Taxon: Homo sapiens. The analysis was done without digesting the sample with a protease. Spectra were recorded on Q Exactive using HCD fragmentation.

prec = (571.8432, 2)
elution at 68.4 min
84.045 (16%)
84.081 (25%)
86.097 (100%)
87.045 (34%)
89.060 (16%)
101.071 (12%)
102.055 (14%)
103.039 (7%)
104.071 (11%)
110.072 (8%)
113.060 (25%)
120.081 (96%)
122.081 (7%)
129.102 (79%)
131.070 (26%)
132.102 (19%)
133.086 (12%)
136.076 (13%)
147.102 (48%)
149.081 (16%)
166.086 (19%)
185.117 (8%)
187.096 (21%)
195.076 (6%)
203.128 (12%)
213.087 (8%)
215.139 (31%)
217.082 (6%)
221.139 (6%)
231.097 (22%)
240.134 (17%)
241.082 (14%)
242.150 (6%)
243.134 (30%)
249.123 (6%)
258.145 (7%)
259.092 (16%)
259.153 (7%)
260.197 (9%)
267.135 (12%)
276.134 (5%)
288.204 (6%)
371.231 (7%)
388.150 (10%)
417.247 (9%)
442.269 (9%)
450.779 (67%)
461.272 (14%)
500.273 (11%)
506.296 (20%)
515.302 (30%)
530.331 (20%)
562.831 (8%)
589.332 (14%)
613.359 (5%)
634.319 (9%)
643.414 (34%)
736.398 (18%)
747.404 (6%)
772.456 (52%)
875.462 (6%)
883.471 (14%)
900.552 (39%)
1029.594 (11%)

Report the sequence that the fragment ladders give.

The precursor, m/z 571.8432 with charge state 2+, has neutral mass 1141.672 Da.

With water plus a proton (19.018) as the starting point, the y ladder from the C-terminus reads:
y1 132.102: +113.084 = L/I
y2 288.204: +156.102 = R
y3 417.247: +129.043 = E
y4 530.331: +113.084 = L/I
y5 643.414: +113.083 = L/I
y6 772.456: +129.042 = E
y7 900.552: +128.096 = K
y8 1029.594: +129.042 = E
Final y -> MH+: 113.09 = L/I

b ladder from the N-terminus, baseline proton = 1.007:
b2 243.134: +242.127 = a gap that fits E + L/I, or K + N (order open)
b3 371.231: +128.097 = K
b4 500.273: +129.042 = E
b5 613.359: +113.086 = L/I

The spectrum matches IEKELLERL, whose calculated mass is 1141.671 Da. The steps do not tell L from I, so the letters chosen there are not shown by the ladders.

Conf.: near certain
Peaks accounted for: 86.097 imm. L/I, 450.779 y7++, 772.456 y6+, 900.552 y7+, 643.414 y5+, 215.139 a2+, 243.134 b2+, 515.302 y8++, 84.081 imm. K-NH3, 506.296 b8++, 530.331 y4+, 132.102 y1+, 240.134 int(EK-H2O), 84.045 imm. E-H2O, 102.055 imm. E, 500.273 b4+, 1029.594 y8+, 442.269 y7-NH3++, 417.247 y3+, 371.231 b3+, 258.145 int(EK), 288.204 y2+, 613.359 b5+